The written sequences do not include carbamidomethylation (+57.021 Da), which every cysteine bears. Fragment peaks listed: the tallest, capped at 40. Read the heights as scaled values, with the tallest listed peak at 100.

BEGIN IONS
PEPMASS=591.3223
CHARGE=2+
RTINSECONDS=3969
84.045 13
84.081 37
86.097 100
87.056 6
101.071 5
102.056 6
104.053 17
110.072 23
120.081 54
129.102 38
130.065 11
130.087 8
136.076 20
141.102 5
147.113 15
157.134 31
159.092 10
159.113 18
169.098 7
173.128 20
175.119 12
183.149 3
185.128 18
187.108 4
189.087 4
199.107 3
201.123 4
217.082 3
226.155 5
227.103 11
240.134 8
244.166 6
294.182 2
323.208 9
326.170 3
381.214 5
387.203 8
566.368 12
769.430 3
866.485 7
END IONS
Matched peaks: 147.113 [y1 +K], 294.182 [y2 +F], 381.214 [y3 +S], 769.430 [y7], 866.485 [y8 +P], 185.128 [b2 +AI], 129.102 [y1-18], 130.087 [y1-17], 157.134 [a2], 141.102 [PA-28 internal], 159.113 [VS-28 internal], 169.098 [PA internal], 187.108 [VS internal], 240.134 [PAA internal], 387.203 [PAAF internal], 84.081 [Imm-K-17], 86.097 [Imm-L/I], 104.053 [Imm-M], 120.081 [Imm-F]
Peptide matches:
  AIMPAAFVSFK (99%)
Modified residues: none
Chemical formula: C57H88N12O13S
Calculated monoisotopic mass: 1180.6315 Da
Precursor mass error: -1.2 ppm
Matched intensity: 67%
Order taken from the database: A1-I2, A5-V8

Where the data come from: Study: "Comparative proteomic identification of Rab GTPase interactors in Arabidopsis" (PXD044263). The sample derives from Arabidopsis thaliana. Experimental condition: strain: Col-0; material: roots; treatment: naphthyl acetic acid; dose: 5 µM; time: 3 days after treatment (17 days growth); medium: 0.3x Murashige and Skoog, 1% sucrose, liquid; extract: anti-GFP co-immunoprecipitation of crosslinked microsomes. Enzymatic digestion was performed using trypsin. Instrument for these spectra: Q Exactive.